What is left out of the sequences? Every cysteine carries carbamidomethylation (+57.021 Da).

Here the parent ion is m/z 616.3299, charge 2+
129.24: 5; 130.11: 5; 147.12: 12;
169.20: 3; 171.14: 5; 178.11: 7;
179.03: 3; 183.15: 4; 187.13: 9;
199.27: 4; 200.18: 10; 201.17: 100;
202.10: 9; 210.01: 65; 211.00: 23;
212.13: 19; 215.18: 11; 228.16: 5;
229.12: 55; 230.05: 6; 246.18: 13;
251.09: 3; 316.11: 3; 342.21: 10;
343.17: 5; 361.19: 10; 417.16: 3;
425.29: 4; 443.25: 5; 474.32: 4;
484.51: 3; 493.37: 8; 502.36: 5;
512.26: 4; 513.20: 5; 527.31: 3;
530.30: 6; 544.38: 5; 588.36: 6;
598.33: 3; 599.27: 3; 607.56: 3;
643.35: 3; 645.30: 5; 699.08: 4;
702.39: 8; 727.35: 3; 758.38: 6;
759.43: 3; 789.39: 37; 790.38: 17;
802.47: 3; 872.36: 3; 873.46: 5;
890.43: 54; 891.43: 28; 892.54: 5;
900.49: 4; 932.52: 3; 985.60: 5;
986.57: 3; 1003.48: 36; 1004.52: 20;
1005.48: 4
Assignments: 201.17 = a2, 229.12 = b2, 890.43 = y8, 789.39 = y7, 1003.48 = y9, 891.43 = y8 iso1, 1004.52 = y9 iso1, 790.38 = y7 iso1, 246.18 = y2, 147.12 = y1, 361.19 = y3, 342.21 = b3, 702.39 = y6, 758.38 = b7, 530.30 = b5, 588.36 = y5, 985.60 = y9-H2O, 228.16 = y2-H2O, 513.20 = b5-NH3, 873.46 = y8-NH3, 443.25 = b4, 512.26 = b5-H2O, 474.32 = y4, 425.29 = b4-H2O, 759.43 = b7 iso1, 872.36 = y8-H2O
Assignment: N[Deamidated]ILTSNNIDVK (95%)
Modified residues: deamidation on N1; Mass error: -0.3 ppm; Matched intensity: 63%; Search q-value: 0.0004; Protein match: Apolipoprotein D (APOD, P05090); Protein positions: 165-175; Organism: Homo sapiens; Observed mass: 1230.645 Da

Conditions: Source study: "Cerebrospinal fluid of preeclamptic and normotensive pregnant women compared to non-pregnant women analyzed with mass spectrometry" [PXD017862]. The biological source of the sample is Homo sapiens. Experimental condition: material: cerebrospinal fluid; clinical group: non-pregnant. For digestion, trypsin was used. Instrument used: Orbitrap Fusion Lumos. Fragmentation used: HCD. Fragment m/z values are accurate only to about 0.5.